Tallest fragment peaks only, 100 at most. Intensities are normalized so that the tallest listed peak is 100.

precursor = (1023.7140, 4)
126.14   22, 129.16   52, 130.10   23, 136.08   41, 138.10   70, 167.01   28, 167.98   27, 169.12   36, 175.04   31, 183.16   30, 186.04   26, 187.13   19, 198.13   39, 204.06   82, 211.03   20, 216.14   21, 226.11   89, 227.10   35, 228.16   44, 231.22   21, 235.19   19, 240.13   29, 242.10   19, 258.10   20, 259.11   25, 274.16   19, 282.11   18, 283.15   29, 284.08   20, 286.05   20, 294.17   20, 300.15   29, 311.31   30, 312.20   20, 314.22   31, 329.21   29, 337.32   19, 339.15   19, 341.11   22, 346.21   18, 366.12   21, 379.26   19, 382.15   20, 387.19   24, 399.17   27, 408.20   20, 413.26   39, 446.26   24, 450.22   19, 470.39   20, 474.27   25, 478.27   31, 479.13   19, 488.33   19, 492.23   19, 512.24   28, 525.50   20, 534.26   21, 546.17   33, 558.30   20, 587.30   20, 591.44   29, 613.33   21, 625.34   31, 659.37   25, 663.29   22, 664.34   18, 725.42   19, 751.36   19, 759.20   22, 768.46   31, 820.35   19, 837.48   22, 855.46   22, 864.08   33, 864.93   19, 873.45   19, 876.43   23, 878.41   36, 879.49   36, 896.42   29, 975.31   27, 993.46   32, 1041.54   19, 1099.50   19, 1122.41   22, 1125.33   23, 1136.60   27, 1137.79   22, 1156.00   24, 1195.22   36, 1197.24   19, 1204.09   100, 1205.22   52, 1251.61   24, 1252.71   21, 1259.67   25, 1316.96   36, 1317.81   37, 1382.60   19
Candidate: INTYVFVGNQLIPQPLDS[+79.9663]EEDEKMEEDSKEEEEK
Assignment confidence: 99%
Modified residues: phosphorylation on S18; Monoisotopic mass: 4090.8130 Da; Bond coverage: 14 of 33; Source protein: Protein-L-isoaspartate O-methyltransferase domain-containing protein 1 (Pcmtd1, P59913); Position in protein: 285-318; Species: Mus musculus; Measured neutral mass: 4090.827 Da
What each peak is: y4 = 534.26 | y5 = 663.29 | y7 = 878.41 | y8 = 993.46 | y9 = 1122.41 | y10 = 1251.61 | y11 = 1382.60 | y21++ = 1316.96 | b2 = 228.16 | b3 = 329.21 | b4 = 492.23 | b5 = 591.44 | b7 = 837.48 | b10 = 1136.60 | y1-H2O = 129.16 | y17-H3PO4++ = 1041.54 | b2-NH3 = 211.03 | b4-H2O = 474.27 | b8-H2O = 876.43 | b7-NH3 or y13++ = 820.35 | y20-H3PO4++ or y19++ = 1204.09 | imm(Y) = 136.08 | b10 isotope = 1137.79 | y10 isotope = 1252.71

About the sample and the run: The sample originates from Mus musculus. The instrument was Orbitrap Fusion Lumos. Fragment masses are of low resolution, good to about 0.5 m/z.